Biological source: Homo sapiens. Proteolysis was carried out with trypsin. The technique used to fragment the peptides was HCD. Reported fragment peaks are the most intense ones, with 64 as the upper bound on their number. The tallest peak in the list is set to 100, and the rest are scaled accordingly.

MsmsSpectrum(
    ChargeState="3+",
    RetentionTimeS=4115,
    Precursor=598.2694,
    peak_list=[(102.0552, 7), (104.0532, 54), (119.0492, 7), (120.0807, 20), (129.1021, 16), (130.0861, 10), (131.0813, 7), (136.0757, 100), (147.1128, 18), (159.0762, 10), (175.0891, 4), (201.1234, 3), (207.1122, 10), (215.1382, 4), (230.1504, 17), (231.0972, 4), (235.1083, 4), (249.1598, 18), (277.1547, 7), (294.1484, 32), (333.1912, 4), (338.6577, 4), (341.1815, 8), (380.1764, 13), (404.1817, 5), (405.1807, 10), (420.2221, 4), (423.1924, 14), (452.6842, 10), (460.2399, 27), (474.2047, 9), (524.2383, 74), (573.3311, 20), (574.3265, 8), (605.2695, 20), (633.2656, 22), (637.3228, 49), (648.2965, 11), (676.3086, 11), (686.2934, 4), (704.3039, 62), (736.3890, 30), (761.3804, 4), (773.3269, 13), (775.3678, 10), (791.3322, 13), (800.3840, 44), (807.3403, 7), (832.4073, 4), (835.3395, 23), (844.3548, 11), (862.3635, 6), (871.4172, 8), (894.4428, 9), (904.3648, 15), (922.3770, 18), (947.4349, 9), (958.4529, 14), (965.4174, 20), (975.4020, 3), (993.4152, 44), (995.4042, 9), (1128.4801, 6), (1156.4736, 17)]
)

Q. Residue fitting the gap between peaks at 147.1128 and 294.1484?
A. Between the peaks lies a gap of 147.0356, matching methionine (M) with oxidation, for which the residue mass is 147.0354.

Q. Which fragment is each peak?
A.
102.0552  imm E
104.0532  imm M
129.1021  y1-H2O
130.0861  y1-NH3
131.0813  internal SA-CO
136.0757  imm Y
147.1128  y1
159.0762  internal SA
207.1122  internal AY-CO
215.1382  internal IT
230.1504  y2-CH4SO
231.0972  internal TE
235.1083  internal AY
249.1598  internal YI-CO
277.1547  internal YI
294.1484  y2
405.1807  y3-H2O
423.1924  y3
452.6842  b8-H2O++
460.2399  y4-CH4SO
524.2383  y4
605.2695  a5
633.2656  b5
637.3228  y5
676.3086  a6
686.2934  b6-H2O
704.3039  b6
736.3890  y6-CH4SO
800.3840  y6
835.3395  b7
871.4172  y7
904.3648  b8-H2O
922.3770  b8
958.4529  y8
965.4174  a9
975.4020  b9-H2O
993.4152  b9
1128.4801  a10
1156.4736  b10

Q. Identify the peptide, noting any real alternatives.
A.
#1 MSREEAMSAYITEM[Oxidation]K (confidence 99%)

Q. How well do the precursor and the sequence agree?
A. m/z (calc) = 598.2687; error = +1.2 ppm.

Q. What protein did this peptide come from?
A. Acyl-CoA-binding domain-containing protein 4 (ACBD4, Q8NC06), residues 79 to 93.